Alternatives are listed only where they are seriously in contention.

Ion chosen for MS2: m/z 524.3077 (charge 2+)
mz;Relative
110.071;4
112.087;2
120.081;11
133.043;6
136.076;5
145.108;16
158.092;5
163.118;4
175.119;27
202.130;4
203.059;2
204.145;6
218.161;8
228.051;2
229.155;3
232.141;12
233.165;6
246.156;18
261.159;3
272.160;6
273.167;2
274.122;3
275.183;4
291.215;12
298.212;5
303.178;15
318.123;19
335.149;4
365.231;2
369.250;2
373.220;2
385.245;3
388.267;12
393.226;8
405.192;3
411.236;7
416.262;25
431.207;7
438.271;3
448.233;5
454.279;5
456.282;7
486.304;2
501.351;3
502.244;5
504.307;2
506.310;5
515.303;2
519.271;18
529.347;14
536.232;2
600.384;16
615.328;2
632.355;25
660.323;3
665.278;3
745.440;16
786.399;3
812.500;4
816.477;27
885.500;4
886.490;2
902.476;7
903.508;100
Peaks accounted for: 175.119 (y1), 335.149 (y2), 448.233 (y3), 519.271 (y4), 632.355 (y5), 745.440 (y6), 373.220 (y6++), 816.477 (y7), 232.141 (b1), 303.178 (b2), 416.262 (b3), 529.347 (b4), 600.384 (b5), 158.092 (y1-NH3), 318.123 (y2-NH3), 431.207 (y3-NH3), 502.244 (y4-NH3), 615.328 (y5-NH3), 204.145 (a1), 275.183 (a2), 388.267 (a3), 501.351 (a4), 515.303 (parent-H2O++), 274.122 (int(LC[+57.0215])), 298.212 (int(ALL)), 369.250 (int(ALLA)), 112.087 (immonium R-NH3), 133.043 (immonium C(cam)), 145.108 (whole tag)
Candidate peptides:
- [+144.1021]-SALLALC[+57.0215]R (0.99)
Molecular formula: C42[13C]3H82N13[15N]O12S
Calculated monoisotopic mass: 1046.6028 Da
Bonds covered: 7 of 7
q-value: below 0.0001
Protein match: Annexin A9 (Anxa9, Q9JHQ0)
Protein positions: 334-341
Observed mass: 1046.601 Da
Stretches of unproven order: none

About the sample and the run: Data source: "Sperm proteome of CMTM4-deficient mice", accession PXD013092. This one is from Mus musculus. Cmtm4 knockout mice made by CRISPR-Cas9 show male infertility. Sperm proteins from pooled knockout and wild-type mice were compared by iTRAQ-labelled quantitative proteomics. Sample details: material: sperm; itraq mix: Cmtm4 knockout and wild type. Enzyme: trypsin. Analysis was carried out on Q Exactive.